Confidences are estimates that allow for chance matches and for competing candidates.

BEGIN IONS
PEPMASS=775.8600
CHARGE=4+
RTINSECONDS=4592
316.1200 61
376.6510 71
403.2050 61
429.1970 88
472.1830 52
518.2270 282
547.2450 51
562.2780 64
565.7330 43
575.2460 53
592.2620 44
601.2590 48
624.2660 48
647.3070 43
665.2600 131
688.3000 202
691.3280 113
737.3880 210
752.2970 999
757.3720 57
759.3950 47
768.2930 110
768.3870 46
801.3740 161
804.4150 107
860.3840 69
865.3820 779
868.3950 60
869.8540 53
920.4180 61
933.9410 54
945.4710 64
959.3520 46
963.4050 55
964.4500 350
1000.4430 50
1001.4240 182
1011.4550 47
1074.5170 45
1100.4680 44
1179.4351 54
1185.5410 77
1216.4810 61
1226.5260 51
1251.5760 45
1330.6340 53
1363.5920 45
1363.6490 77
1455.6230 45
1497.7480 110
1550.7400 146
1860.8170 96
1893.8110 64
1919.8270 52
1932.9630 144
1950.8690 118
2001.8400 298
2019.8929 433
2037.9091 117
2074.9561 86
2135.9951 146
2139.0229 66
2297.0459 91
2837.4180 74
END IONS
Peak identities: 403.21 -> y3; 518.23 -> y4; 665.26 -> y5; 752.30 -> y6; 376.65 -> y6^2; 865.38 -> y7; 964.45 -> y8; 1251.58 -> y11; 2297.05 -> y20; 562.28 -> b5; 691.33 -> b6; 804.42 -> b7; 1950.87 -> b17; 2037.91 -> b18; 688.30 -> y6-CH4SO; 2019.89 -> b18-H2O; 429.20 -> DAEL internal
Sequence: VLYDAELSQM[Dioxidation]QTHVSDTSVVLSM[Oxidation]DNNR [0.35] / other [0.65]
Neutral mass: 3099.411 Da

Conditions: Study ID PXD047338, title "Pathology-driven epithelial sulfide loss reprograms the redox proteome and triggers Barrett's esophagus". Derived from Homo sapiens. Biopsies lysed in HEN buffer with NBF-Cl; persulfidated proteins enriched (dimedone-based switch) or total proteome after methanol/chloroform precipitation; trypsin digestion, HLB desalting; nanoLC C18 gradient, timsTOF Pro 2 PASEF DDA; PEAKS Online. Sample conditions: material: esophageal biopsy. The proteins had been digested by trypsin. The spectra were recorded on timsTOF Pro 2.